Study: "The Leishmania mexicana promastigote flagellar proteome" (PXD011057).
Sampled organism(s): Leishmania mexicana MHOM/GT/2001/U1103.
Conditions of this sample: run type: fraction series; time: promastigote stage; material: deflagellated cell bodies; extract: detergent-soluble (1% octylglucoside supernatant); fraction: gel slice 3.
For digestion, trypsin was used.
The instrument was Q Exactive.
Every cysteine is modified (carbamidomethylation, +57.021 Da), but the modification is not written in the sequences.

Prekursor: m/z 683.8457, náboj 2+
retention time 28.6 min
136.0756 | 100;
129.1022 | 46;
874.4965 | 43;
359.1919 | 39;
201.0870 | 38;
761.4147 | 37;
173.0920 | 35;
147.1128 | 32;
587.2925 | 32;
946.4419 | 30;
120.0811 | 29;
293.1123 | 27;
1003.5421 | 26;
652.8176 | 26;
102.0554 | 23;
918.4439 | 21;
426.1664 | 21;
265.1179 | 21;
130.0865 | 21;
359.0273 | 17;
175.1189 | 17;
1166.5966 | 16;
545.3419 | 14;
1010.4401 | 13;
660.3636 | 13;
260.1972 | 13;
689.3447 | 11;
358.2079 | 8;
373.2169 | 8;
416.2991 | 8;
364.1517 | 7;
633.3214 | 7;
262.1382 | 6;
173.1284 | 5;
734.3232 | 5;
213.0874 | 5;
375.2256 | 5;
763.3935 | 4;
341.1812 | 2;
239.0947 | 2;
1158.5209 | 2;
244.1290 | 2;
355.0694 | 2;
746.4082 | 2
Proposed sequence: AEYELTDELRK
ID confidence: 99%
Elemental formula: C59H95N15O22
Precursor error: -0.6 ppm
Backbone bonds with an ion: 8 of 10
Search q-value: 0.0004
From protein: Trypanothione synthetase (LMXM_27_1870, E9AZ89)
Protein's organism: Leishmania mexicana
Precursor neutral mass: 1365.677 Da
Fragment annotation: imm. Y 136.0756, y1-H2O 129.1022, y7 874.4965, b2 201.0870, y6 761.4147, a2 173.0920, y1 147.1128, EY internal 293.1123, y8 1003.5421, imm. E 102.0554, EY-CO internal 265.1179, y1-NH3 130.0865, y9 1166.5966, y4 545.3419, y5 660.3636, y3 416.2991, b3 364.1517